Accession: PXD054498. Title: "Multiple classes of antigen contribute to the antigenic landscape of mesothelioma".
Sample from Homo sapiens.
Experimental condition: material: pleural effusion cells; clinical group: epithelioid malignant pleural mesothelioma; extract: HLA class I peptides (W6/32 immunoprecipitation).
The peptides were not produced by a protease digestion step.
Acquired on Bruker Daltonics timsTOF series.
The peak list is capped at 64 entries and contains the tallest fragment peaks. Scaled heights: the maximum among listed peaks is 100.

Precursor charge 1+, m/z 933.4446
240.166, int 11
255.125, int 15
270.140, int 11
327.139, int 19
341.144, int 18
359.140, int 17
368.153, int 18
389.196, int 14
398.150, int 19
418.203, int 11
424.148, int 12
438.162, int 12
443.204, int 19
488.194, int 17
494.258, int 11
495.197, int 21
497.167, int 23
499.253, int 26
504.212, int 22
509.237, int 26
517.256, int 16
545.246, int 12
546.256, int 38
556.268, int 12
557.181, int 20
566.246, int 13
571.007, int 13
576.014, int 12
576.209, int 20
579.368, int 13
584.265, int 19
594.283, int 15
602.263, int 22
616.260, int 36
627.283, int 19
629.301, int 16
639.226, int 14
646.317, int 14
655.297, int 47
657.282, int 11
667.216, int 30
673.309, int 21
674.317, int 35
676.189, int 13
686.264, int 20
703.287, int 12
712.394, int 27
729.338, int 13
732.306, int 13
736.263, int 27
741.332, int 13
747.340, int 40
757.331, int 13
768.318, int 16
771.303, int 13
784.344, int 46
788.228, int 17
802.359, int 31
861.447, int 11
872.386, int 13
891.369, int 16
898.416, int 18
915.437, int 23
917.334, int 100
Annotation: 389.196 = y4, 517.256 = y5 +Q, 646.317 = y6 +E, 747.340 = y7 +T, 545.246 = b5, 602.263 = b6 +G, 673.309 = b7 +A, 802.359 = b8 +E, 499.253 = y5-H2O, 729.338 = y7-H2O, 584.265 = b6-H2O, 655.297 = b7-H2O, 784.344 = b8-H2O, 915.437 = parent-H2O
Peptide matches:
* SVTEQGAEL, 0.99
Modifications: none
Chemical formula: C38H64N10O17
Theoretical neutral mass: 932.4451 Da
Error: -8.3 ppm
Explained intensity: 26%
Observed mass: 932.437 Da
Order not fixed by the main ion series: S1-V2